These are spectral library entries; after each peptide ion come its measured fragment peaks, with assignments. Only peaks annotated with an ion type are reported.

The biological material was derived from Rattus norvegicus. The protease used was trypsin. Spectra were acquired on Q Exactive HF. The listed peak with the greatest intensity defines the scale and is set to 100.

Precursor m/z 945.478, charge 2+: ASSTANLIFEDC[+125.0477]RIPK
```
picco 147.1120: 9 "y1"
picco 226.1543: 9 "y2-H2O"
picco 244.1638: 37 "y2"
picco 329.1462: 16 "b4-H2O"
picco 347.1555: 10 "b4"
picco 400.1825: 11 "b5-H2O"
picco 515.2098: 13 "b6-NH3"
picco 532.2265: 12 "b6"
picco 627.3034: 12 "b7-H2O"
picco 628.2956: 13 "b7-NH3"
picco 645.3145: 19 "b7"
picco 741.4109: 49 "y5"
picco 856.4241: 17 "y6"
picco 967.4747: 14 "y7-H2O"
picco 985.4730: 25 "y7"
picco 1132.5421: 100 "y8"
picco 1227.6176: 14 "y9-H2O"
picco 1245.6248: 81 "y9"
picco 1358.6920: 32 "y10"
picco 1472.7471: 43 "y11"
picco 1543.7737: 14 "y12"
picco 1618.7728: 12 "a14"
picco 1646.7871: 12 "b14"
```
Estimated confidence: 0.99

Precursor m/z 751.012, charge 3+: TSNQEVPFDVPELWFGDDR
```
picco 159.0910: 16 "imm. W"
picco 169.1328: 4 "int VP-CO"
picco 175.1184: 30 "y1"
picco 197.1278: 4 "int VP"
picco 199.1070: 22 "int PE-CO"
picco 217.1338: 8 "int PF-CO"
picco 227.1018: 47 "int PE"
picco 243.1080: 9 "int NQ"
picco 245.1288: 9 "int PF"
picco 258.1077: 4 "int QE"
picco 290.1448: 44 "y2"
picco 340.1859: 23 "int PEL"
picco 357.1765: 5 "int QEV"
picco 360.1542: 67 "int PFD"
picco 372.1506: 6 "int NQE"
picco 441.1963: 5 "int DVPE"
picco 462.1916: 25 "y4"
picco 471.2162: 5 "int NQEV"
picco 526.2628: 4 "int PELW"
picco 542.2212: 7 "b5-H2O"
picco 543.2073: 6 "b5-NH3"
picco 560.2291: 19 "b5"
picco 567.7615: 20 "y9++"
picco 609.2601: 46 "y5"
picco 631.3022: 4 "a6"
picco 641.2852: 11 "b6-H2O"
picco 659.2961: 30 "b6"
picco 685.3196: 4 "int PFDVPE"
picco 795.3389: 60 "y6"
picco 908.4234: 45 "y7"
picco 1018.4439: 7 "b9"
picco 1037.4657: 17 "y8"
picco 1100.4950: 5 "b10-NH3"
picco 1117.5122: 8 "b10"
picco 1134.5181: 100 "y9"
picco 1233.5886: 4 "y10"
picco 1234.5972: 5 "y10 13C"
picco 1348.5999: 5 "y11"
```
Estimated confidence: 0.99

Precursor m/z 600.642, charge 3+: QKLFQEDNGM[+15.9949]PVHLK
```
picco 129.1021: 93 "y1-H2O"
picco 130.0860: 23 "y1-NH3"
picco 147.1124: 38 "y1"
picco 239.1496: 25 "b2-H2O"
picco 240.1326: 31 "b2-NH3"
picco 260.1968: 20 "y2"
picco 297.1904: 15 "y5++"
picco 334.1861: 20 "int PVH"
picco 353.2172: 14 "b3-NH3"
picco 370.2434: 11 "b3"
picco 397.2555: 35 "y3"
picco 447.2693: 15 "int PVHL"
picco 500.2888: 10 "b4-NH3"
picco 522.2432: 13 "b9-NH3++"
picco 593.3782: 100 "y5"
picco 628.3390: 9 "b5-NH3"
picco 740.4113: 9 "y6"
picco 797.4352: 10 "y7"
```
Estimated confidence: 0.99

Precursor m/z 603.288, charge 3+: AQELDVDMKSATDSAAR
```
picco 175.1187: 33 "y1"
picco 183.0761: 48 "b2-NH3"
picco 187.1074: 13 "int DV-CO"
picco 200.1024: 63 "b2"
picco 201.1227: 9 "int LD-CO"
picco 215.1015: 7 "int DV"
picco 215.1389: 21 "int EL-CO"
picco 225.1224: 10 "int EL-H2O"
picco 229.1165: 11 "int LD"
picco 243.1344: 11 "int EL"
picco 260.1416: 8 "int MK"
picco 329.1445: 15 "b3"
picco 330.1277: 18 "int DVD"
picco 340.1499: 14 "int ELD-H2O"
picco 358.1612: 10 "int ELD"
picco 404.2242: 36 "y4"
picco 443.2128: 7 "int LDVD"
picco 453.7336: 13 "y9++"
picco 519.2533: 25 "y5"
picco 576.7719: 12 "y11++"
picco 620.2988: 22 "y6"
picco 626.3005: 20 "y12++"
picco 683.8171: 18 "y13++"
picco 691.3362: 28 "y7"
picco 740.3553: 16 "y14++"
picco 760.3511: 8 "y8-H2O"
picco 778.3679: 100 "y8"
picco 795.8753: 12 "y15-H2O++"
picco 796.3721: 12 "y15-NH3++"
picco 804.8765: 26 "y15++"
picco 860.3976: 9 "y16-NH3++"
picco 906.4636: 32 "y9"
picco 1037.4976: 21 "y10"
picco 1152.5261: 23 "y11"
picco 1251.5989: 6 "y12"
picco 1366.6133: 6 "y13"
```
Estimated confidence: 0.99

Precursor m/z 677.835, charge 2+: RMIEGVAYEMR
```
picco 102.0553: 17 "imm. E"
picco 104.0531: 11 "imm. M"
picco 112.0869: 15 "imm. R-NH3"
picco 136.0754: 84 "imm. Y"
picco 157.1083: 20 "y1-H2O"
picco 158.0920: 15 "y1-NH3"
picco 175.1186: 92 "y1"
picco 228.1335: 14 "int GVA"
picco 289.1317: 20 "y2-NH3"
picco 306.1586: 100 "y2"
picco 376.1700: 10 "y6-NH3++"
picco 530.2719: 16 "b4"
picco 580.2469: 12 "y4-H2O"
picco 669.3177: 89 "parent-NH3++"
picco 686.3599: 11 "b6"
picco 757.3998: 17 "b7"
picco 825.3953: 18 "y7"
picco 920.4501: 12 "b8"
picco 937.4235: 10 "y8-NH3"
picco 954.4308: 10 "y8"
picco 1021.5095: 18 "a9"
picco 1032.4998: 18 "b9-NH3"
picco 1049.5067: 58 "b9"
picco 1067.5233: 16 "y9"
picco 1198.5685: 23 "y10"
```
Estimated confidence: 0.99

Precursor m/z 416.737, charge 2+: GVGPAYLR
```
picco 70.0656: 47 "imm. P"
picco 72.0813: 40 "imm. V"
picco 86.0968: 64 "imm. L/I"
picco 112.0872: 4 "imm. R-NH3"
picco 127.0863: 24 "int GP-CO"
picco 129.1020: 100 "a2"
picco 136.0755: 9 "imm. Y"
picco 141.1020: 6 "int PA-CO"
picco 155.0809: 16 "int GP"
picco 157.0965: 21 "b2"
picco 158.0920: 3 "y1-NH3"
picco 169.0968: 4 "int PA"
picco 175.1185: 32 "y1"
picco 214.1177: 3 "b3"
picco 226.1179: 7 "int GPA"
picco 271.1759: 3 "y2-NH3"
picco 288.2028: 8 "y2"
picco 310.1809: 24 "y5++"
picco 330.1774: 2 "y6-NH3++"
picco 338.6920: 4 "y6++"
picco 407.7317: 9 "parent-H2O++"
picco 451.2639: 12 "y3"
picco 522.3024: 31 "y4"
picco 619.3523: 6 "y5"
picco 676.3757: 16 "y6"
```
Estimated confidence: 0.99